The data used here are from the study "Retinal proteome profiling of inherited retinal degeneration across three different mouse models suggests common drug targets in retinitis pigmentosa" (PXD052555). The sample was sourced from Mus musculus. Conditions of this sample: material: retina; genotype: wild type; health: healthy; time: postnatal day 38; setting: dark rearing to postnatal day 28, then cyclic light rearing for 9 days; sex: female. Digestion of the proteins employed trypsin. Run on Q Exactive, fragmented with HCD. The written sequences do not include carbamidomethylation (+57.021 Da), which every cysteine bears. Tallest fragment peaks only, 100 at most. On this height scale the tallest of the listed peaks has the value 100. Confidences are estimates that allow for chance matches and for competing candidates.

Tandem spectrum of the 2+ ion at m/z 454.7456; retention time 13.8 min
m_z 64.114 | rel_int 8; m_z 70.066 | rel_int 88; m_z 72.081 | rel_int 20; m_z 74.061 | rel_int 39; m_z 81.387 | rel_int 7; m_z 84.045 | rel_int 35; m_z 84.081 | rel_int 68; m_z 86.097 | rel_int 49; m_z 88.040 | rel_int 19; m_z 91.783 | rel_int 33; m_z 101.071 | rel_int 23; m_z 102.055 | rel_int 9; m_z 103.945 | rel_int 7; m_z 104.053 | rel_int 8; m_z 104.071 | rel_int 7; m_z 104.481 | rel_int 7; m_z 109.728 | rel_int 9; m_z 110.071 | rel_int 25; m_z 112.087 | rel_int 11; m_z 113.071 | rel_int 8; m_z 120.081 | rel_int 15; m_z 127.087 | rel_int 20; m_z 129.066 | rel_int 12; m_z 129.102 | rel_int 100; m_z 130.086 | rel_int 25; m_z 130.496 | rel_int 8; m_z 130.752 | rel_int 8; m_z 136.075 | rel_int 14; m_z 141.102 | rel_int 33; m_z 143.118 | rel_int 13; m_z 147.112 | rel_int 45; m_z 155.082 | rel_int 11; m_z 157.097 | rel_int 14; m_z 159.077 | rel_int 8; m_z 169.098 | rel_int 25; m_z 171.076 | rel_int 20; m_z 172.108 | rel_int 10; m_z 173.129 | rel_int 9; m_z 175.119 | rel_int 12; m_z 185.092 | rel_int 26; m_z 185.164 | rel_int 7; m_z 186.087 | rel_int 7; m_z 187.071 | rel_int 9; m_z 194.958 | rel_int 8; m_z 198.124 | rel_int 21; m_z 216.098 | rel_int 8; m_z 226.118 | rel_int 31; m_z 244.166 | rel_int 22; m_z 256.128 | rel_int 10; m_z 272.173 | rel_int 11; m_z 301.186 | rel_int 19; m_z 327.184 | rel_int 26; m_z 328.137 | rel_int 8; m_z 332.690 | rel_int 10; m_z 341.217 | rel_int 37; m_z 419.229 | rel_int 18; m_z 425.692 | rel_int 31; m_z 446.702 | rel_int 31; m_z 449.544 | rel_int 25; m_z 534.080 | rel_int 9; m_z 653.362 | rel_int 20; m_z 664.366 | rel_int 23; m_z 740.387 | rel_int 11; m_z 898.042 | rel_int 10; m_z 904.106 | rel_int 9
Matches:
1. APSPSQPPK (very strong)
Mods: none
Monoisotopic mass: 907.4763 Da
Mass error: +0.3 ppm
Matched intensity: 44%
Source protein: Sister chromatid cohesion protein PDS5 homolog B (Pds5b, Q4VA53)
Position in protein: 1379-1387
Protein's organism: Mus musculus
Observed mass: 907.477 Da
Order taken from the database: P4-Q6
Peaks accounted for:
129.102: y1-H2O+
70.066: immonium P
84.081: immonium K-NH3
147.112: y1+
341.217: y3+
84.045: immonium Q-NH3
141.102: a2+
327.184: y6++
169.098: b2+
130.086: y1-NH3+
101.071: immonium Q
244.166: y2+
653.362: y6+
419.229: y8++
740.387: y7+
256.128: b3+